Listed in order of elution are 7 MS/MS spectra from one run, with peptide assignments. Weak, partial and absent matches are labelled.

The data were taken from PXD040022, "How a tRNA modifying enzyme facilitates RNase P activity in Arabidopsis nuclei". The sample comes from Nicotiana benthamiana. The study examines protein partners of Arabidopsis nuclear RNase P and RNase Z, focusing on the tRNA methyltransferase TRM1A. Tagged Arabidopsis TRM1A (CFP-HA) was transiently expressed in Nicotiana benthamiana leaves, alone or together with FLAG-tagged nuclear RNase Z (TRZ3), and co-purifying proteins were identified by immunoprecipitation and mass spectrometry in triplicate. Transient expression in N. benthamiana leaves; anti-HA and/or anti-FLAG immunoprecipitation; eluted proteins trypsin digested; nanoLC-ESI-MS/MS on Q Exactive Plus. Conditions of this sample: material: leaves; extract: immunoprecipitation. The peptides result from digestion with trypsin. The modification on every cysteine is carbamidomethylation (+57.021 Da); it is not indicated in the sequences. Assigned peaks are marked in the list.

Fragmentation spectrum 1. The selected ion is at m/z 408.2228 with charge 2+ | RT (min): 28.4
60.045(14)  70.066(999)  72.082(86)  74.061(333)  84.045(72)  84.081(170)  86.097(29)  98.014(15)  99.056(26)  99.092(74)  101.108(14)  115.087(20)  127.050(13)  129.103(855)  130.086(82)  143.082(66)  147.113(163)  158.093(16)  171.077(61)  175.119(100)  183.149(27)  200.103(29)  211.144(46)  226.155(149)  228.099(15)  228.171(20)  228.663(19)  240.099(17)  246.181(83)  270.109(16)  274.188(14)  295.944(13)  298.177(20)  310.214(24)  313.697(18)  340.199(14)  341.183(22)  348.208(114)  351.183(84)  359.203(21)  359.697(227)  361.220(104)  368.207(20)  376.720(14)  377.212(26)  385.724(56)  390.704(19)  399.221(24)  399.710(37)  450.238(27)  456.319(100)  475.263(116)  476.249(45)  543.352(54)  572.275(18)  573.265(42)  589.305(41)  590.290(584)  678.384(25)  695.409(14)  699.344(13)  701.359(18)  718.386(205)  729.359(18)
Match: none found
Precursor neutral mass: 814.431 Da

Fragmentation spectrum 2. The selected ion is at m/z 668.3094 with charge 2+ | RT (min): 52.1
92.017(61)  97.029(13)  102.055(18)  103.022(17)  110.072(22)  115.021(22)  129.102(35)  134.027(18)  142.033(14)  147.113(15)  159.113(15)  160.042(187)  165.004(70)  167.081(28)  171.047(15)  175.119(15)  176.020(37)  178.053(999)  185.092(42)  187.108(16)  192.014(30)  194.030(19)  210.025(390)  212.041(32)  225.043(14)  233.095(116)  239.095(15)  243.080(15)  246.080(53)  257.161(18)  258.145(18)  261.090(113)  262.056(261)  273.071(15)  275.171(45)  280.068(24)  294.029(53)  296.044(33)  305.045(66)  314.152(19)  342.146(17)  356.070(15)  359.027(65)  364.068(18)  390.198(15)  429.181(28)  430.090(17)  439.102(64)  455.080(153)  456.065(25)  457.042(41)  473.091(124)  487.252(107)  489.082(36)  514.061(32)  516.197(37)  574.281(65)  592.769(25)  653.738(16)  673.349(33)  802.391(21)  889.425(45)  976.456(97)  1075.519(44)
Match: no confident match
Precursor neutral mass: 1334.604 Da

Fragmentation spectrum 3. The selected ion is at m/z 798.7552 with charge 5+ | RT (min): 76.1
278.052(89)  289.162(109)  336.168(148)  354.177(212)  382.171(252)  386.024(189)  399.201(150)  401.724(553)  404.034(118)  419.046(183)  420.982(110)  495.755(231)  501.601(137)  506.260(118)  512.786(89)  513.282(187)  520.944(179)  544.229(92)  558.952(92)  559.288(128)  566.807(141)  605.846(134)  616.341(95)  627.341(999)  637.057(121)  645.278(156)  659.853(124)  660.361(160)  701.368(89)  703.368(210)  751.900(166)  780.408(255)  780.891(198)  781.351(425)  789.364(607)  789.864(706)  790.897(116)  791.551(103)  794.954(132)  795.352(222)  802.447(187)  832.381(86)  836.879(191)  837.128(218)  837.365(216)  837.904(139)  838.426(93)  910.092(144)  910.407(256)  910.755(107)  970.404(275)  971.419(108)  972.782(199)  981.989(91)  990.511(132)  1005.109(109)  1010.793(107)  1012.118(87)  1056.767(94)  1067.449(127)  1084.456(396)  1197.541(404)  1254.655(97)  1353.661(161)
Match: unassigned
Precursor neutral mass: 3988.740 Da

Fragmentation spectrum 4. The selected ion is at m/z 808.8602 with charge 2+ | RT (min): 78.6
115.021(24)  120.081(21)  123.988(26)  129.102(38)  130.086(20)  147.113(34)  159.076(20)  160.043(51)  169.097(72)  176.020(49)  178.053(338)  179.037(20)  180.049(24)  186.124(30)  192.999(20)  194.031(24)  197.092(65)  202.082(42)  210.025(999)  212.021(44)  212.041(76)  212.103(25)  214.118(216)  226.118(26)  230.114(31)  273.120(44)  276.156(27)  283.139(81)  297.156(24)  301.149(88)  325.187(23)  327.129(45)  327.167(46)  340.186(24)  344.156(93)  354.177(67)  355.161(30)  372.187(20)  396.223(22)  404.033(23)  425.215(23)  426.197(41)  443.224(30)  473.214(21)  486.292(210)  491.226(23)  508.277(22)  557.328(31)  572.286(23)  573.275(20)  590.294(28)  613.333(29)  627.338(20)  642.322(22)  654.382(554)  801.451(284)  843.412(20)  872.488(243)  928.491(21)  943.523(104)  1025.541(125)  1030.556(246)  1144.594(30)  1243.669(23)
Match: unidentified
Precursor neutral mass: 1615.706 Da

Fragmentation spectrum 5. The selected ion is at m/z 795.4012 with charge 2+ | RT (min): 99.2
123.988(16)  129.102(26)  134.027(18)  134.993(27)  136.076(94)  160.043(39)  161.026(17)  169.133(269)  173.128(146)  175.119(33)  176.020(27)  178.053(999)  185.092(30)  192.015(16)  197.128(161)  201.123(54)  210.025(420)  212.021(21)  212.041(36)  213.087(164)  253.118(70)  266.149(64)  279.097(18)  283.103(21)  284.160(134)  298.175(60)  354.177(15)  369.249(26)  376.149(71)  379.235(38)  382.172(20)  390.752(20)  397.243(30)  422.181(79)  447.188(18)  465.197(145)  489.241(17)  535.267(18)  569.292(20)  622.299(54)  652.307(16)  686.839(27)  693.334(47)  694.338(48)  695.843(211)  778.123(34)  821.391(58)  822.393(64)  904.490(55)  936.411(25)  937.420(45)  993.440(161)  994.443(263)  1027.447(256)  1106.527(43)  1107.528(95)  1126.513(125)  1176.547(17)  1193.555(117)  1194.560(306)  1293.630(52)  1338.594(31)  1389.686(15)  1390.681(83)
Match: no confident match
Precursor neutral mass: 1588.788 Da

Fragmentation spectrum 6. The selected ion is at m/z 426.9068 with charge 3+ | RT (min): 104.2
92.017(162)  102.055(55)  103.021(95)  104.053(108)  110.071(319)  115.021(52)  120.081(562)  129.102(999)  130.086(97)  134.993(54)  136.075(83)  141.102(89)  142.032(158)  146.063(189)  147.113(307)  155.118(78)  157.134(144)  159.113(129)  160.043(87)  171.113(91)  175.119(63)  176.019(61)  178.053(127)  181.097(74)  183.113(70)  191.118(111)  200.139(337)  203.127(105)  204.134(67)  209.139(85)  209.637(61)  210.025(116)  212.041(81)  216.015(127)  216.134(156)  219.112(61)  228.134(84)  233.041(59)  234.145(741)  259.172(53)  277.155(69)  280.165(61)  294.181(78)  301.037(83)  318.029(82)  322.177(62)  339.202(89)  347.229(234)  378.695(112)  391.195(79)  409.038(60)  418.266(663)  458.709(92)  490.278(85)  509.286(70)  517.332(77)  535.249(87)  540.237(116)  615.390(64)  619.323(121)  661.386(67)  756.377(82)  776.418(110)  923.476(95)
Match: not identified
Precursor neutral mass: 1277.699 Da

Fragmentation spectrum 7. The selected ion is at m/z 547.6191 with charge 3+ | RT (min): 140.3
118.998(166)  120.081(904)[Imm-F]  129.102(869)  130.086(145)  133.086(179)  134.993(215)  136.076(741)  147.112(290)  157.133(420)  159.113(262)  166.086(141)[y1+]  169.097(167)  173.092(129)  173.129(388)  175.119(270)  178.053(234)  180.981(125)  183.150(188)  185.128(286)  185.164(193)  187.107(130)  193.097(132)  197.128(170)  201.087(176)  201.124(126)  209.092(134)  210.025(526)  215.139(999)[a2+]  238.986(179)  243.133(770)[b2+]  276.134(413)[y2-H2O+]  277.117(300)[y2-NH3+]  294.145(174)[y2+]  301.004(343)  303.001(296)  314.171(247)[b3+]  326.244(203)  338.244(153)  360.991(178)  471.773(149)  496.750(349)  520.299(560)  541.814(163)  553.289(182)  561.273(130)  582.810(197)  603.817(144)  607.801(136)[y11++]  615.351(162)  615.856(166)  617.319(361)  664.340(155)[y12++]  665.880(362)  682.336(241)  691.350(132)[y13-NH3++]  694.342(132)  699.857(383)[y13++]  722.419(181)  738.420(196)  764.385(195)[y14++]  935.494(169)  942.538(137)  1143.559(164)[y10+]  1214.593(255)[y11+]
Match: IEALADAAREHGLQF - fairly confident
Cleavages seen: 7 of 14
Precursor neutral mass: 1639.835 Da